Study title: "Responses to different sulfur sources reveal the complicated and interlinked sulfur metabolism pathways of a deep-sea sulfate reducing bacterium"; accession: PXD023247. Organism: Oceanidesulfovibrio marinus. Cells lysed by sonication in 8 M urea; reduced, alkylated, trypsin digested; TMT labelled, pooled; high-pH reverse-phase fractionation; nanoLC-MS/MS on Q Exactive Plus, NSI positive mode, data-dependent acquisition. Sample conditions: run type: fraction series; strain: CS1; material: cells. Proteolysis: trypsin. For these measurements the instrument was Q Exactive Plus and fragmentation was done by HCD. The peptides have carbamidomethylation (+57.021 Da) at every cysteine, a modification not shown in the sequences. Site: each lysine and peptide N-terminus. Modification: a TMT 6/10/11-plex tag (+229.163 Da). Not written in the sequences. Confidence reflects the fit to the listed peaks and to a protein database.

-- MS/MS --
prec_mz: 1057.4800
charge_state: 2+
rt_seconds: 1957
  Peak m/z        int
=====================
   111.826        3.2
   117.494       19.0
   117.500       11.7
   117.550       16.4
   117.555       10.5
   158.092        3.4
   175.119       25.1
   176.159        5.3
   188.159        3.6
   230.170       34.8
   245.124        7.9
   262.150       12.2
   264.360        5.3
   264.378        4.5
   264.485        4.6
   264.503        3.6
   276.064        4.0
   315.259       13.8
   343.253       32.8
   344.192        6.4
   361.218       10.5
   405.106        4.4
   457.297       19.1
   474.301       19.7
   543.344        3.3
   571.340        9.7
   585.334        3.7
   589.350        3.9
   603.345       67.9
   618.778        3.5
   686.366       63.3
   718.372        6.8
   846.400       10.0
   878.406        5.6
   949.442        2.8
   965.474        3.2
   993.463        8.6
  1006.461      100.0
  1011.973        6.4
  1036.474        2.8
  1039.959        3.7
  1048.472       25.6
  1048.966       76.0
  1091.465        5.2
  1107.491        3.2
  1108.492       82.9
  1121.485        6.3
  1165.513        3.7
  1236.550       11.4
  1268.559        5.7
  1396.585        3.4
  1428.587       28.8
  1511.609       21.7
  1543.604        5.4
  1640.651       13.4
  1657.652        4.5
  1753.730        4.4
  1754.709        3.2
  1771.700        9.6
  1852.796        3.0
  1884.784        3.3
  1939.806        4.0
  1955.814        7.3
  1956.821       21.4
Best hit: LNNDCFDGACDEIVSR
Estimated probability: 99%
Chemical formula: C83[13C]4H137N24[15N]O32S2 | Mass error: +2.2 ppm | Explained intensity: 84% | Backbone bonds with an ion: 15 of 15 | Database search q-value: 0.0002 | From protein: DUF5667 domain-containing protein (E8L03_20170, A0ABX6NK98) | Protein positions: 88-103 | Protein's organism: Oceanidesulfovibrio marinus
Fragment annotation: 158.092 -> y1-17 | 175.119 -> y1 | 230.170 -> cleaved tag | 245.124 -> y2-17 | 262.150 -> y2 | 276.064 -> internal-DC | 315.259 -> a1 | 343.253 -> b1 | 344.192 -> y3-17 | 361.218 -> y3 | 405.106 -> internal-CDE | 457.297 -> b2 | 474.301 -> y4 | 543.344 -> a3 | 571.340 -> b3 | 585.334 -> y5-18 | 603.345 -> y5 | 686.366 -> b4 | 718.372 -> y6 | 846.400 -> b5 | 878.406 -> y7 | 949.442 -> y8 | 965.474 -> a6 | 993.463 -> b6 | 1006.461 -> y9 | 1048.472 -> precursor-18^2+ | 1048.966 -> precursor-17^2+ | 1091.465 -> b7-17 | 1108.492 -> b7 | 1121.485 -> y10 | 1165.513 -> b8 | 1236.550 -> b9 | 1268.559 -> y11 | 1396.585 -> b10 | 1428.587 -> y12 | 1511.609 -> b11 | 1543.604 -> y13 | 1640.651 -> b12 | 1657.652 -> y14 | 1753.730 -> b13 | 1771.700 -> y15 | 1852.796 -> b14